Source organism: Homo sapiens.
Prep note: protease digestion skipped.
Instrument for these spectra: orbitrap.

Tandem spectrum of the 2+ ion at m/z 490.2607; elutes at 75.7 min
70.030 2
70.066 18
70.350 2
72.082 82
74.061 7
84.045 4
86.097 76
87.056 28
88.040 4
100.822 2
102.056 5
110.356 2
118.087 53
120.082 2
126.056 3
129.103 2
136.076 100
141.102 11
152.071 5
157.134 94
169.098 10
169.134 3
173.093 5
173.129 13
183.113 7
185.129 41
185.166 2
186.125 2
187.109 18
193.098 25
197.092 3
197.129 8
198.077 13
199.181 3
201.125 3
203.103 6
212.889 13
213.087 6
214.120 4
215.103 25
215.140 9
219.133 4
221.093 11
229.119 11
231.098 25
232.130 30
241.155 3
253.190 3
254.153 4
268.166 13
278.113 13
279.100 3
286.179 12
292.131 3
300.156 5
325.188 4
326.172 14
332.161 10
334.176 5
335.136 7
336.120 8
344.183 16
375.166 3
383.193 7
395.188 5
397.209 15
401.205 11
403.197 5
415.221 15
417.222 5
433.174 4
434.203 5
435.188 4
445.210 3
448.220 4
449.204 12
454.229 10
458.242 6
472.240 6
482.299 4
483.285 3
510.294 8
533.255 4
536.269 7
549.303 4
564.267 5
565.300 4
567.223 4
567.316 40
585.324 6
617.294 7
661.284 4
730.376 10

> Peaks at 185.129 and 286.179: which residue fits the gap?
Peak-to-peak difference 101.050; matches threonine (T), residue mass 101.048.

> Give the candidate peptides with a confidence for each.
  ALTELGYNV (99%)

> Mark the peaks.
72.082 -> Imm-V, 74.061 -> Imm-T, 84.045 -> Imm-E-H2O, 86.097 -> Imm-L/I, 87.056 -> Imm-N, 102.056 -> Imm-E, 118.087 -> y1, 136.076 -> Imm-Y, 157.134 -> a2, 185.129 -> b2, 193.098 -> internal-GY-CO, 197.129 -> internal-LT-H2O, 203.103 -> internal-TE-CO, 213.087 -> internal-TE-H2O, 214.120 -> y2-H2O, 215.103 -> y2-NH3, 215.140 -> internal-LT, 221.093 -> internal-GY, 231.098 -> internal-TE, 232.130 -> y2, 268.166 -> b3-H2O, 278.113 -> internal-YN, 286.179 -> b3, 300.156 -> internal-ELG, 326.172 -> internal-LTE-H2O, 334.176 -> internal-LGY, 335.136 -> internal-GYN, 344.183 -> internal-LTE, 397.209 -> b4-H2O, 401.205 -> internal-TELG, 415.221 -> b4, 434.203 -> y4-H2O, 435.188 -> y4-NH3, 448.220 -> internal-LGYN, 510.294 -> b5-H2O, 565.300 -> y5, 567.316 -> b6-H2O, 585.324 -> b6, 730.376 -> b7-H2O

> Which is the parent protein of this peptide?
Transmembrane protein 60 (TMEM60, Q9H2L4), residues 120 to 128.